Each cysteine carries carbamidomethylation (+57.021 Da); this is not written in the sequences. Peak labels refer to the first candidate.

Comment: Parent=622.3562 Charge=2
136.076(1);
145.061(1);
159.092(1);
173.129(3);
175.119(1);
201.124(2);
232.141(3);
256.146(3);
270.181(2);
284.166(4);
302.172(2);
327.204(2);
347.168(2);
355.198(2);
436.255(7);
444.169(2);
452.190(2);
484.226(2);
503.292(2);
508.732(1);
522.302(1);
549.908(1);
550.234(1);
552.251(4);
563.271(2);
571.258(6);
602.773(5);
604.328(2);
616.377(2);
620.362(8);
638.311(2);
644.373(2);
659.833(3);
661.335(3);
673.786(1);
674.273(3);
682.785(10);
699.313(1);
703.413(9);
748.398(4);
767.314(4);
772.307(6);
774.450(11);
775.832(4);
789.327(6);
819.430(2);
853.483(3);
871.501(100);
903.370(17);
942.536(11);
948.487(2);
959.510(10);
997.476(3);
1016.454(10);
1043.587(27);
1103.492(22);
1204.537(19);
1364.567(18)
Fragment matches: y1 (175.119); y5 (503.292); y6 (616.377); y7 (703.413); y8 (774.450); y9 (871.501); y9++ (436.255); y10 (942.536); y11 (1043.587); y11++ (522.302); b2 (201.124); b3 (302.172); y9-H2O (853.483); b4-H2O (355.198); a2 (173.129)
Best candidate: SLTAPASLTGGLR (99%)
Mods: none
Elemental formula: C53H94N16O18
Monoisotopic mass: 1242.6932 Da
Precursor mass error: +3.7 ppm
Share of listed intensity explained: 47%
Bond coverage: 8 of 12
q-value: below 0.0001
Protein: Selenide, water dikinase (BN1205_079830, V4ZM83)
Species: Toxoplasma gondii
Order taken from the database: S1-L2, T9-L12

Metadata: The study covers Homo sapiens and Toxoplasma gondii RH. Sample conditions: strain: RH AP2XII-1 mAID / AP2XI-2 mAID; material: infected human foreskin fibroblast cells; genotype: AP2XII-1 and AP2XI-2 conditional double knockdown (auxin-inducible degron); treatment: indole-3-acetic acid (AP2 depletion); time: 48 h; medium: DMEM with 10% fetal bovine serum. The sample was digested using trypsin. MS used: Q Exactive HF.